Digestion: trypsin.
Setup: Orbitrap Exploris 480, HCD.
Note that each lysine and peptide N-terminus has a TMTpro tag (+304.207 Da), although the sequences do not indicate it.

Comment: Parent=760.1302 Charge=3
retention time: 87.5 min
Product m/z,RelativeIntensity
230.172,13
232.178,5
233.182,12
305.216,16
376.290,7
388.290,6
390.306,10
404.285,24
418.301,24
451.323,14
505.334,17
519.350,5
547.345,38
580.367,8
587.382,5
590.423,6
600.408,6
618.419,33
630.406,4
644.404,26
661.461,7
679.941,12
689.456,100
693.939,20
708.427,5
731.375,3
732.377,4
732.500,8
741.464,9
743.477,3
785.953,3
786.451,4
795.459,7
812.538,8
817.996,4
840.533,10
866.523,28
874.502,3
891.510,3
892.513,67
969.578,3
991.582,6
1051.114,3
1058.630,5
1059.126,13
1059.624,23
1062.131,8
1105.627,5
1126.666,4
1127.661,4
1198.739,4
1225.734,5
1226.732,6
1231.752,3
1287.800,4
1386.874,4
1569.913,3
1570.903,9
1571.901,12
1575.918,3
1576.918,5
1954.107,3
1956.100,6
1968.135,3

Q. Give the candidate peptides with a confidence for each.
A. IEPPKNVPSQEK
Reliability: 0.99

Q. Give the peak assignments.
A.
892.513 → y_5
547.345 → b_2
866.523 → y_10++
644.404 → b_3
418.301 → b_1
693.939 → b_7++
305.216 → tag ion
451.323 → y_1
840.533 → internal PPKNV
390.306 → a_1
741.464 → internal PPKN
580.367 → y_2
795.459 → y_4
991.582 → y_6
587.382 → b_5++
708.427 → y_3
1105.627 → y_7
519.350 → a_2
1287.800 → b_6
817.996 → y_9++
1386.874 → b_7
874.502 → y_5-H2O
743.477 → internal PKNV